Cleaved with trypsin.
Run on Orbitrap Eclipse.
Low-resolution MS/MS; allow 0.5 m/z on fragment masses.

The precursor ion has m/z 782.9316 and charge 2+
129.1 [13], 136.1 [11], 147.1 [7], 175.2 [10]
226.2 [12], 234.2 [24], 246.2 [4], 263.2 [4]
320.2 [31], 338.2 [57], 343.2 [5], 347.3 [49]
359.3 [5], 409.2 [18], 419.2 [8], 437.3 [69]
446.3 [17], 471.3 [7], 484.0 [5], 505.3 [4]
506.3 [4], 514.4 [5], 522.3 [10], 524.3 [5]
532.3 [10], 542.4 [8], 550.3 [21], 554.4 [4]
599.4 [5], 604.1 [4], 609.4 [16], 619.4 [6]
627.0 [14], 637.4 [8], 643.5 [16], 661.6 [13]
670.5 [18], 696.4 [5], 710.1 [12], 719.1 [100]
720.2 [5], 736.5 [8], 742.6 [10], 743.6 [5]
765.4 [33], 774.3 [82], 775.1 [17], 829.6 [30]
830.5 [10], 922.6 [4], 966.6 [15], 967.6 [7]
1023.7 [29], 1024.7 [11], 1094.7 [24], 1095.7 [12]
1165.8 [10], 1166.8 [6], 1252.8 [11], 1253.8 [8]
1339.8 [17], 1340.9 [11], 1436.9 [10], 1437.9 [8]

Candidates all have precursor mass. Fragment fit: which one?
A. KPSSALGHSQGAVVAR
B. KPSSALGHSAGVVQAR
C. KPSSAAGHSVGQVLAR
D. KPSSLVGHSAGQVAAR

Option C: KPSSAAGHSVGQVLAR.

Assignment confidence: secure
Fragment assignments: y15++ at 719.1, precursor-H2O++ at 774.3, y8 at 829.6, y10 at 1023.7, y11 at 1094.7, y14++ at 670.5, y14 at 1339.8, y6 at 643.5, y9 at 966.6, y13++ at 627.0, y14-H2O++ at 661.6, y11 13C at 1095.7, y15-H2O++ at 710.1, b2 at 226.2, y14 13C at 1340.9, y10 13C at 1024.7, y13 at 1252.8, y1 at 175.2, y12 at 1165.8, y15 at 1436.9, y7 at 742.6, y8 13C at 830.5, b8 at 736.5, y15 13C at 1437.9, b6 at 542.4, y13 13C at 1253.8, y9 13C at 967.6, b5 at 471.3, y12 13C at 1166.8, a6 at 514.4, b6-H2O at 524.3, b7 at 599.4, y3 at 359.3, y9++ at 484.0, y7 13C at 743.6, y2 at 246.2, b13++ at 604.1, b12++ at 554.4, b10 at 922.6